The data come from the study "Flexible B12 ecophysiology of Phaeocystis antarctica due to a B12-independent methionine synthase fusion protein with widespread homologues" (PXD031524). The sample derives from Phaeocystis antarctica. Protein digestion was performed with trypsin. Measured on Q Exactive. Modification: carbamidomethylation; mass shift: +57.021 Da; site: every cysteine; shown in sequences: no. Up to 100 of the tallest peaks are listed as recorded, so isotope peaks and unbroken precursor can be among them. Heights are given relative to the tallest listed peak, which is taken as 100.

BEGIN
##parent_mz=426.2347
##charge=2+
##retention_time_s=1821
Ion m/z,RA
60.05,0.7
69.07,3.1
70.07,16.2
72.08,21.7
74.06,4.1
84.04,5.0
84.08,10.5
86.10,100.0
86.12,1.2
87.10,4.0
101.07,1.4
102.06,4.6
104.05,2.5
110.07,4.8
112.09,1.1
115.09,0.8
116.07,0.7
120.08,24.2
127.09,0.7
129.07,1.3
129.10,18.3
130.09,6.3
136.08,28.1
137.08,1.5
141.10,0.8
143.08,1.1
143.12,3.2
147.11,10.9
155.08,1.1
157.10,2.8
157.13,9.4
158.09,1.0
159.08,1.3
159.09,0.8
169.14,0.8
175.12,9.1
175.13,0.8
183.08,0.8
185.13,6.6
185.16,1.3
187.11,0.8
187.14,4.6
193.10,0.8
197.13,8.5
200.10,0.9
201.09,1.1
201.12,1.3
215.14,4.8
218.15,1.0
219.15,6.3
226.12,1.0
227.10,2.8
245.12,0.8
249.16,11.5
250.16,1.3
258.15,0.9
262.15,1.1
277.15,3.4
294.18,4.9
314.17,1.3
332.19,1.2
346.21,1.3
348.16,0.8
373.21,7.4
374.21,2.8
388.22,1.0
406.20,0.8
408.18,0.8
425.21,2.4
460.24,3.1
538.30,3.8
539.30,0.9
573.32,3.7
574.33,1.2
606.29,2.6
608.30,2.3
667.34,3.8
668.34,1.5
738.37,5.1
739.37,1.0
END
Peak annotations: 175.12 is y1, 262.15 is y2, 538.30 is y4, 667.34 is y5, 738.37 is y6, 185.13 is b2, 314.17 is b3, 158.09 is y1-NH3, 245.12 is y2-NH3, 408.18 is y3-NH3, 157.13 is a2, 183.08 is int(AE-H2O), 201.09 is int(AE), 249.16 is int(LY-CO), 277.15 is int(LY), 60.05 is immonium S, 84.04 is immonium E-H2O, 86.10 is immonium L/I, 102.06 is immonium E, 112.09 is immonium R-NH3, 136.08 is immonium Y, 87.10 is immonium L/I M+1, 137.08 is immonium Y M+1, 250.16 is int(LY-CO) M+1, 539.30 is y4 M+1, 668.34 is y5 M+1, 739.37 is y6 M+1
Proposed peptide: IAELYSR
Est. probability: 0.50
Other possibilities: anything else (confidence 0.50)
Measured neutral mass: 850.455 Da